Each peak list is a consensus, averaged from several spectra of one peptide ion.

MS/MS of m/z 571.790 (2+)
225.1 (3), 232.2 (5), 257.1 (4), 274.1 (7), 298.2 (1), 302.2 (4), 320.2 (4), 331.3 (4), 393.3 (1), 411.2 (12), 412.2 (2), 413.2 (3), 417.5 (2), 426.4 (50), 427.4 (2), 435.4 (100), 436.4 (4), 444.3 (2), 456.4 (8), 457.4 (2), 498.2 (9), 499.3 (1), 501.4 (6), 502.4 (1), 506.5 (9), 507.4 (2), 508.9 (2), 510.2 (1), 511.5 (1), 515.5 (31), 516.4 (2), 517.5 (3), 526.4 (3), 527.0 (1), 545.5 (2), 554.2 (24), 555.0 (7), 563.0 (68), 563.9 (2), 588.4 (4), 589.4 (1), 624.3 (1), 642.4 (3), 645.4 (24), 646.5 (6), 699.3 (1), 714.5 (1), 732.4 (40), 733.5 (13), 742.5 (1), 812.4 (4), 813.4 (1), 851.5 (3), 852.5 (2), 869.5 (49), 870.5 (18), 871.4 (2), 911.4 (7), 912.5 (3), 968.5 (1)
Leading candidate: IC[+57.0215]HSGSGLVGR, very strong, 99%
Calculated monoisotopic mass: 1141.5662 Da | Backbone bonds with an ion: 9 of 10 | Order taken from the database: G7-L8
Assignments:
* 435.4 = y9++
* 563.0 = prec-H2O++
* 426.4 = y4-H2O+ or y9-H2O++
* 869.5 = y9+
* 732.4 = y8+
* 515.5 = y10++
* 645.4 = y7+
* 870.5 = y9+ iso1
* 733.5 = y8+ iso1
* 411.2 = b3+
* 498.2 = b4+
* 506.5 = y10-H2O++
* 911.4 = b9+
* 274.1 = b2+
* 646.5 = y7+ iso1
* 501.4 = y5+
* 232.2 = y2+
* 588.4 = y6+
* 331.3 = y3+
* 812.4 = b8+
* 257.1 = b2-NH3+
* 851.5 = y9-H2O+
* 642.4 = b6+
* 912.5 = b9+ iso1
* 412.2 = b3+ iso1
* 499.3 = b4+ iso1
* 813.4 = b8+ iso1
* 968.5 = b10+
* 502.4 = y5+ iso1
* 589.4 = y6+ iso1

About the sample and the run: Source species: Gallus gallus. Fragmented by CID. MS2 resolution: low (0.5 m/z tolerance).